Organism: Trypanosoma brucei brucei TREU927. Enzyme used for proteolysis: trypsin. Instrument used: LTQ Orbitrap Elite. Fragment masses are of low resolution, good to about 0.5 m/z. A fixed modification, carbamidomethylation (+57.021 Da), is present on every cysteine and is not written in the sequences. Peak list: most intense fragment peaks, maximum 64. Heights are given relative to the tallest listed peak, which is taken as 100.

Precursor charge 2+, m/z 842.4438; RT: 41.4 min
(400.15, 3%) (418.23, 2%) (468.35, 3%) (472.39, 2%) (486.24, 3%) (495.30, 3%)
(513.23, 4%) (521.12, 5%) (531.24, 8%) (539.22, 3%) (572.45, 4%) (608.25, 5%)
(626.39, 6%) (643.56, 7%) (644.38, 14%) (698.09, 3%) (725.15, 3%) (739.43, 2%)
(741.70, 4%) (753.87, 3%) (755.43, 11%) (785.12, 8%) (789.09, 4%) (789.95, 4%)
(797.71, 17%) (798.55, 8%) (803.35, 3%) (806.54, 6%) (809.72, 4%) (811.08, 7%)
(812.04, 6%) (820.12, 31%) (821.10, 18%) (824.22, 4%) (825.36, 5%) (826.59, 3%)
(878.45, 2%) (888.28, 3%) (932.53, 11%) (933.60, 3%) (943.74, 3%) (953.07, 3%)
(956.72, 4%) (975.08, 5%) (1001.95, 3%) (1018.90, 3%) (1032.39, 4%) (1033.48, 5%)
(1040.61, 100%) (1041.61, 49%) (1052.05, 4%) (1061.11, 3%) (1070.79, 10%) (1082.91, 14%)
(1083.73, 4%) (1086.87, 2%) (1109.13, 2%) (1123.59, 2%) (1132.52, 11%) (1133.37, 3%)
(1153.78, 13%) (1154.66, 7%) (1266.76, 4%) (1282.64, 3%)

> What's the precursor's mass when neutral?
M = (m/z − 1.00728) × 2 = 1682.873 Da.

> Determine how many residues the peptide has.
The peptide is 16 residues long.

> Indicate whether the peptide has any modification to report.
Nope.

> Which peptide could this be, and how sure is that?
DSSGALLPHYAAVLNR
Certainty: 0.99

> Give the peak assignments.
572.45 -> y5, 643.56 -> y6, 806.54 -> y7, 1040.61 -> y9, 1153.78 -> y10, 1266.76 -> y11, 785.12 -> y15++, 418.23 -> b5, 531.24 -> b6, 644.38 -> b7, 878.45 -> b9, 1282.64 -> b13, 755.43 -> b15++, 400.15 -> b5-H2O, 513.23 -> b6-H2O, 1154.66 -> y10 iso1

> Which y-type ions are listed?
y5, y6, y7, y9, y10, y11 and y15.